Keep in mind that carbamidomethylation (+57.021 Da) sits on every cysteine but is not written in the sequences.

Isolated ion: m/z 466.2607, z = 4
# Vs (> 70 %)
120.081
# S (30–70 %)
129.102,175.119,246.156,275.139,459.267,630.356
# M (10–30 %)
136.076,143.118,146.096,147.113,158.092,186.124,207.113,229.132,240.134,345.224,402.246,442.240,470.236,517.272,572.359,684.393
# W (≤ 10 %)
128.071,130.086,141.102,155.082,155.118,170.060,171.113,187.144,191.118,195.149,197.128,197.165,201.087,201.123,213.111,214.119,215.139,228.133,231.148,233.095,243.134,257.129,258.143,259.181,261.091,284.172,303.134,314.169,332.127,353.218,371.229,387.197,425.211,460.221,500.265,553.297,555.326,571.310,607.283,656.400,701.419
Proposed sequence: KEIEALKMEAFLNVAR, probability 99%
Error: +0.3 ppm | Matched intensity: 55% | Organism: Treponema denticola
Peaks accounted for:
175.119  y1
246.156  y2
345.224  y3
459.267  y4
258.143  b2
371.229  b3
571.310  b5
684.393  b6
158.092  y1-17
229.132  y2-17
442.240  y4-17
555.326  y5-17
240.134  b2-18
353.218  b3-18
553.297  b5-18
656.400  a6
143.118  VA-28 internal
171.113  VA internal
186.124  NV-28 internal
201.087  EA internal
214.119  NV internal
215.139  EI-28 internal
228.133  LN internal
233.095  ME-28 internal
243.134  EI internal
261.091  ME internal
314.169  IEA internal
332.127  MEA internal
460.221  KMEA internal
120.081  F immonium

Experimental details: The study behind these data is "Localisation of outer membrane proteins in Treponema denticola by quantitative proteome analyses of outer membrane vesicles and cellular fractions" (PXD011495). Species of origin: Treponema denticola ATCC 35405. Sample details: strain: ATCC 35405. Protease used: trypsin. Instrument for these spectra: Q Exactive.